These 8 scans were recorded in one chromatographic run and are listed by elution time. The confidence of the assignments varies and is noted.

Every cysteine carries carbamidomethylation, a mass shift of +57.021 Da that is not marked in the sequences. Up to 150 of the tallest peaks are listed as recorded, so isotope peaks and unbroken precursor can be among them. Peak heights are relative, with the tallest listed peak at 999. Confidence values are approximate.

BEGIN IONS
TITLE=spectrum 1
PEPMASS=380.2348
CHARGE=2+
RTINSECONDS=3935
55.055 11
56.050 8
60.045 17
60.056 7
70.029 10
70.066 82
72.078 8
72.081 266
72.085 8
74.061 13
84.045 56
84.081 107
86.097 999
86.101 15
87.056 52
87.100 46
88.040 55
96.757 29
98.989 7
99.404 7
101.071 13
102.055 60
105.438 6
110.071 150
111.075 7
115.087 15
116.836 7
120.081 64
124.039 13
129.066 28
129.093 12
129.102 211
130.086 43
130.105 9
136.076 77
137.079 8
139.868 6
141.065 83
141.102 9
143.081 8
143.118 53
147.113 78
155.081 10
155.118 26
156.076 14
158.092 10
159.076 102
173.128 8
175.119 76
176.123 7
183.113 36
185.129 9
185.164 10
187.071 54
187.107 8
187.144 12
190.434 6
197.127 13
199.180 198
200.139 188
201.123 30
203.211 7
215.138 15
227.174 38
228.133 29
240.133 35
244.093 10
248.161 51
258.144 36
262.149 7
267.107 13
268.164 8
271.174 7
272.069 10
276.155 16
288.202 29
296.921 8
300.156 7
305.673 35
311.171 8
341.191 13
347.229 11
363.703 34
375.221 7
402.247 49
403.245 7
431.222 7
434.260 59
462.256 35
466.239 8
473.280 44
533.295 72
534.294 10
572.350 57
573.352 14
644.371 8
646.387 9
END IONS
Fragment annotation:
- y1 +K, 147.113
- y2 +E, 276.155
- y3 +V, 375.221
- y4 +S, 462.256
- y5 +A, 533.295
- b2 +LL, 227.174
- y1-H2O, 129.102
- y1-NH3, 130.086
- y2-H2O, 258.144
- a2, 199.180
- AS-H2O internal, 141.065
- AS internal, 159.076
- LA internal, 185.129
- SV internal, 187.107
- imm. S, 60.045
- imm. V, 72.081
- imm. E-H2O, 84.045
- imm. K-NH3, 84.081
- imm. L/I, 86.097
- imm. E, 102.055
- imm. L/I M+1, 87.100
- y1-H2O M+1, 130.105
- y5 M+1, 534.294
Putative peptide: LLASVEK (confidence 0.55); another sequence or form (confidence 0.45)
Neutral mass: 758.455 Da

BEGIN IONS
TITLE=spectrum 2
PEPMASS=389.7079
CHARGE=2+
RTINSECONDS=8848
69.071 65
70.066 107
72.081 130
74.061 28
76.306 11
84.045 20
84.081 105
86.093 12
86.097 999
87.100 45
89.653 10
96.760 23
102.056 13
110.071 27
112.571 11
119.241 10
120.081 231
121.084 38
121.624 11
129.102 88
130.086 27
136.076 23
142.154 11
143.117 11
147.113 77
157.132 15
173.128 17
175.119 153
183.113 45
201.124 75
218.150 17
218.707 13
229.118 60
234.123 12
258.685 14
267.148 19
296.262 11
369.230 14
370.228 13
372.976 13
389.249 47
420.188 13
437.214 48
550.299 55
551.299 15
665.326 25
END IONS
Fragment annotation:
- y1 +K, 147.113
- y2 +A, 218.150
- y5 +ANF, 550.299
- y6 +D, 665.326
- b2 +LD, 229.118
- y1-H2O, 129.102
- y1-NH3, 130.086
- a2, 201.124
- imm. K-NH3, 84.081
- imm. L/I, 86.097
- imm. F, 120.081
- imm. L/I M+1, 87.100
- imm. F M+1, 121.084
- y5 M+1, 551.299
Putative peptide: LDANFAK (confidence 0.60); another sequence or form (confidence 0.40)
Neutral mass: 777.401 Da

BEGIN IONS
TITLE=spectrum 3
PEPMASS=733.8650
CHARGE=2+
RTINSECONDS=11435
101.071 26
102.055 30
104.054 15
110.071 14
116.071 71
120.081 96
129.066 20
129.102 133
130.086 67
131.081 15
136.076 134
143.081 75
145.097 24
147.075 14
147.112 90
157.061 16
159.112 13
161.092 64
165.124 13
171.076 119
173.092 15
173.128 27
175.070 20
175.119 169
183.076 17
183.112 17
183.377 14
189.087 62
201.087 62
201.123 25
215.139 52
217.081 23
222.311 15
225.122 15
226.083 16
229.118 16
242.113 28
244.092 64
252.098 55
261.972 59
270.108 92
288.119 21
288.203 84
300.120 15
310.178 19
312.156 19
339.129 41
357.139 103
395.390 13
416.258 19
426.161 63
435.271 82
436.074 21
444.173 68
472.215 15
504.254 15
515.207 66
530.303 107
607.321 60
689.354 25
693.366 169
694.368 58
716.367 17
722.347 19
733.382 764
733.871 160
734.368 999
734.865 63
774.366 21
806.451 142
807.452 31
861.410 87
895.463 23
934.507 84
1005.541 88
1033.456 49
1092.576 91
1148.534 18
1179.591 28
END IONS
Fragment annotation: -
Putative peptide: none found
Neutral mass: 1465.715 Da

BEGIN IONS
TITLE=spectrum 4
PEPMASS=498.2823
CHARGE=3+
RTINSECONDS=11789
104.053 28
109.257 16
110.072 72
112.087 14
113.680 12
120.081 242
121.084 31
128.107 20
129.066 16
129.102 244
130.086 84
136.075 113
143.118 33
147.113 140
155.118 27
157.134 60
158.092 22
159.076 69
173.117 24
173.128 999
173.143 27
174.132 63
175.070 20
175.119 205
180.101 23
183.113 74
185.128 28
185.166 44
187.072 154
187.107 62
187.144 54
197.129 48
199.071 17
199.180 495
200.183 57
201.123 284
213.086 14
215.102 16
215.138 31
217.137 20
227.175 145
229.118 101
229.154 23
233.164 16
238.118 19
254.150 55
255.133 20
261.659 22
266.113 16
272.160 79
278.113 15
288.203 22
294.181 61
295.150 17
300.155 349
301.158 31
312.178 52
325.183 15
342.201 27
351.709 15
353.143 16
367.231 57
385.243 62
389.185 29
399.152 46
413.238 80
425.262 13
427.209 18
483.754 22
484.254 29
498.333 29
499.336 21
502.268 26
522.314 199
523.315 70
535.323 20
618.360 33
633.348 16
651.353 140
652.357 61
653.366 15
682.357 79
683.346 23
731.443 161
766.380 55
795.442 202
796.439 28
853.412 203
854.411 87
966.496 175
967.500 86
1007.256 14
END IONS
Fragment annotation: -
Putative peptide: no reliable match
Neutral mass: 1491.825 Da

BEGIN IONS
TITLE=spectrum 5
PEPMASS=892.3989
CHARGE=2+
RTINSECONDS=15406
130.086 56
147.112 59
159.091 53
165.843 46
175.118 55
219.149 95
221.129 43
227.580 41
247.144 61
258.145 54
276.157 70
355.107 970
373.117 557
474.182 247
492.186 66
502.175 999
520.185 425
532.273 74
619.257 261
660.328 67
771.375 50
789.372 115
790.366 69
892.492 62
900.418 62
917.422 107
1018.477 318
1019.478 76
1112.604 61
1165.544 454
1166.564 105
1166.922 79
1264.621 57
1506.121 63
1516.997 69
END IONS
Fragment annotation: -
Putative peptide: unidentified
Neutral mass: 1782.783 Da

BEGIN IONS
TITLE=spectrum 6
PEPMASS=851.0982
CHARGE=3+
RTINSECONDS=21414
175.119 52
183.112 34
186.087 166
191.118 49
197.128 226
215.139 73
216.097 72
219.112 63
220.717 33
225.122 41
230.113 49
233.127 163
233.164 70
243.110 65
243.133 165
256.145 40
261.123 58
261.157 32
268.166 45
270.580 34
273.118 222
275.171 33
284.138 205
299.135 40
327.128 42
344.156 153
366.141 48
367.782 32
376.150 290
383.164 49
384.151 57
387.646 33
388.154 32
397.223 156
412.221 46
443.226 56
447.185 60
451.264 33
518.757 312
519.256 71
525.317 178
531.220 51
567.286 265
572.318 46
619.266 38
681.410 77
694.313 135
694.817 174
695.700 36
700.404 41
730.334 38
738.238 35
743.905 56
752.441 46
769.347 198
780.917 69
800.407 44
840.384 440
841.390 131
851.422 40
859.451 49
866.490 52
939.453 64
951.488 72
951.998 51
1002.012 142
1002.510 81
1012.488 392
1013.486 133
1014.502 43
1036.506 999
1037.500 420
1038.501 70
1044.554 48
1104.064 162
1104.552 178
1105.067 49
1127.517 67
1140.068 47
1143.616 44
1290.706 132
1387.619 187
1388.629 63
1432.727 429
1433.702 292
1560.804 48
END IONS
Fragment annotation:
- y1 +R, 175.119
- y4 +YQT, 567.286
- y6 +SD, 769.347
- y7 +A, 840.384
- y8 +V, 939.453
- y9 +P, 1036.506
- y9^2, 518.757
- y12 +PWL, 1432.727
- y13 +K, 1560.804
- y13^2, 780.917
- y17^2, 951.488
- y18^2 +T, 1002.012
- y20^2 +GF, 1104.064
- b3 +SAN, 273.118
- b4 +A, 344.156
- b4-NH3, 327.128
- b5-H2O, 383.164
- b5-NH3, 384.151
- b6-NH3, 531.220
- AN internal, 186.087
- PV internal, 197.128
- TN internal, 216.097
- QT internal, 230.113
- NAG internal, 243.110
- PW-CO internal, 256.145
- PVA internal, 268.166
- PW internal, 284.138
- PWL internal, 397.223
- KPWL internal, 525.317
- y9^2 M+1, 519.256
- y7 M+1, 841.390
- y18^2 M+1, 1002.510
Putative peptide: SANAGFTNAGVKPWLPVASDYQTR via the M+1 peak (confidence 0.90)
Modified residues: none
Molecular formula: C114H172N32O35
Neutral mass: 2550.273 Da (M+1 peak)

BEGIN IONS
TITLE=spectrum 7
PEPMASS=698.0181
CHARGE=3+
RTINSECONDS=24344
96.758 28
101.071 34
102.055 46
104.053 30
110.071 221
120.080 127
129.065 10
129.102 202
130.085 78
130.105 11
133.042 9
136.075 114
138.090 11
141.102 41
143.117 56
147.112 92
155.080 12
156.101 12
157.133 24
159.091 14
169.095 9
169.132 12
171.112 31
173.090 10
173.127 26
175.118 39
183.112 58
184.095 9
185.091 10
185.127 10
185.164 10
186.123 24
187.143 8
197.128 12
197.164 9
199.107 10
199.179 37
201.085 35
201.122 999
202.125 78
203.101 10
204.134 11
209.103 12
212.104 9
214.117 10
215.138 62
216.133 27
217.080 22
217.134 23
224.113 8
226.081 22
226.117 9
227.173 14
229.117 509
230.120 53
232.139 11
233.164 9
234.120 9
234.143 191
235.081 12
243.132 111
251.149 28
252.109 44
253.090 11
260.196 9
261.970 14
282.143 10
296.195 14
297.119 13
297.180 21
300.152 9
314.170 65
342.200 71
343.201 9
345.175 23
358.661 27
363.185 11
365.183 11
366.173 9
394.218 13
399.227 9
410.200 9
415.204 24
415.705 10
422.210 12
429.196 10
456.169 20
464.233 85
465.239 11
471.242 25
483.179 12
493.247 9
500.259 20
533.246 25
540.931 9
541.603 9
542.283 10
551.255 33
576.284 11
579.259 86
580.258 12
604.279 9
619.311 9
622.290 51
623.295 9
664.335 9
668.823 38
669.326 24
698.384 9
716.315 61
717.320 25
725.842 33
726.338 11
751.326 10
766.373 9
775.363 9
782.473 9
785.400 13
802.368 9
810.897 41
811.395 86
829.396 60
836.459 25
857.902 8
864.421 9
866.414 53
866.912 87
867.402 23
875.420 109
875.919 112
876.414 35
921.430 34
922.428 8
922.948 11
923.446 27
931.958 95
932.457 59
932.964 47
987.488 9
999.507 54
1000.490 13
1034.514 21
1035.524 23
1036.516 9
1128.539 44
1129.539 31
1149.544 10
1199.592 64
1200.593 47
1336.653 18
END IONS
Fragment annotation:
- y1 +K, 147.112
- y2 +S, 234.143
- y3 +E, 363.185
- y4 +T, 464.233
- y5 +D, 579.259
- y6 +H, 716.315
- y6^2, 358.661
- y7 +L, 829.396
- y7^2, 415.204
- y9 +GI, 999.507
- y9^2, 500.259
- y10 +E, 1128.539
- y11 +A, 1199.592
- y12 +H, 1336.653
- y12^2, 668.823
- y13^2 +N, 725.842
- y15^2 +AV, 810.897
- y16^2 +E, 875.420
- y17^2 +I, 931.958
- b2 +DL, 229.117
- b3 +I, 342.200
- b4 +E, 471.242
- b5 +A, 542.283
- b11, 1149.544
- y1-H2O, 129.102
- y1-NH3, 130.085
- y2-H2O, 216.133
- y3-H2O, 345.175
- y3-H2O^2, 173.090
- y7-H2O, 811.395
- y14-H2O^2, 766.373
- y16-H2O^2, 866.414
- y16-NH3^2, 866.912
- y17-H2O^2, 922.948
- y17-NH3^2, 923.446
- a2, 201.122
- AV-CO internal, 143.117
- AV internal, 171.112
- VN-CO internal, 186.123
- LI-CO internal, 199.179
- EA internal, 201.085
- HA internal, 209.103
- VN internal, 214.117
- IE-CO internal, 215.138
- DT internal, 217.080
- NH-CO internal, 224.113
- LI internal, 227.173
- IE internal, 243.132
- LH internal, 251.149
- NH internal, 252.109
- HD internal, 253.090
- EAV-H2O internal, 282.143
- EAV internal, 300.152
- IEA internal, 314.170
- LHD internal, 366.173
- AVNH internal, 422.210
- HDTE internal, 483.179
- imm. E, 102.055
- imm. H, 110.071
- y1-H2O M+1, 130.105
- a2 M+1, 202.125
- b2 M+1, 230.120
- b3 M+1, 343.201
- y7^2 M+1, 415.705
- y4 M+1, 465.239
- y5 M+1, 580.258
- y12^2 M+1, 669.326
- y6 M+1, 717.320
- y13^2 M+1, 726.338
- y16^2 M+1, 875.919
- y16^2 M+2, 876.414
- y17^2 M+1, 932.457
- y17^2 M+2, 932.964
- y10 M+1, 1129.539
- y11 M+1, 1200.593
Putative peptide: DLIEAVNHAEGILHDTESK via the M+1 peak (confidence 0.90)
Modified residues: none
Molecular formula: C89H143N25O33
Neutral mass: 2091.032 Da (M+1 peak)

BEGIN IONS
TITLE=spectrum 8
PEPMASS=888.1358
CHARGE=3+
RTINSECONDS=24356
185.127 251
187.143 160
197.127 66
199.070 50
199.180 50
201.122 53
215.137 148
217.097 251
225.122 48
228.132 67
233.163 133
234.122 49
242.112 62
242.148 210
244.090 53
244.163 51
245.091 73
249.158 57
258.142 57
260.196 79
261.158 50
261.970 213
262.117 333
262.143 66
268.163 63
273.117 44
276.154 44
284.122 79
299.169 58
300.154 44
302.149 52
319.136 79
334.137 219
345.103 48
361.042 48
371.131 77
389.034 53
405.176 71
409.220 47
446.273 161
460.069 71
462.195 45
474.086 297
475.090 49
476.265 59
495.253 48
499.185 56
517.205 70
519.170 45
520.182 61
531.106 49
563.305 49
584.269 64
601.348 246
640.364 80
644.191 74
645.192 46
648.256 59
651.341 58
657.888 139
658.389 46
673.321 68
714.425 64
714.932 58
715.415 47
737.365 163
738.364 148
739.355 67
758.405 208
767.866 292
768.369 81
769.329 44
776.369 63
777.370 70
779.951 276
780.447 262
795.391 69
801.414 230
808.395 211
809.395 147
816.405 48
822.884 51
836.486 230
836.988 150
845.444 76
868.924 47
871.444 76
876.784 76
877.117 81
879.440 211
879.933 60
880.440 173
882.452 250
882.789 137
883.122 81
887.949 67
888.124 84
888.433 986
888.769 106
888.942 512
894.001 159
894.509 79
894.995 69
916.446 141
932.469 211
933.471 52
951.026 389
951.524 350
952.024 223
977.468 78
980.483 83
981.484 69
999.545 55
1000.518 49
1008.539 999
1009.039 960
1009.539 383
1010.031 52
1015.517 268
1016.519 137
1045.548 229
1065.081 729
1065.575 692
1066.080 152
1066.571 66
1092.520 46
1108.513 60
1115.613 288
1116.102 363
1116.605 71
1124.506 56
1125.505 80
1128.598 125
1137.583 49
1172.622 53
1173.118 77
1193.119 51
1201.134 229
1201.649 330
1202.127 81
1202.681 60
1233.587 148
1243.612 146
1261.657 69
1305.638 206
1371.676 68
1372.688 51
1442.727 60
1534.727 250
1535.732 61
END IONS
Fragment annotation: -
Putative peptide: unidentified
Neutral mass: 2661.386 Da

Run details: Sample organism: Trichoplax sp. H2. Conditions of this sample: material: whole animals. Protease used: trypsin. Instrument: Q Exactive (fragmentation by HCD).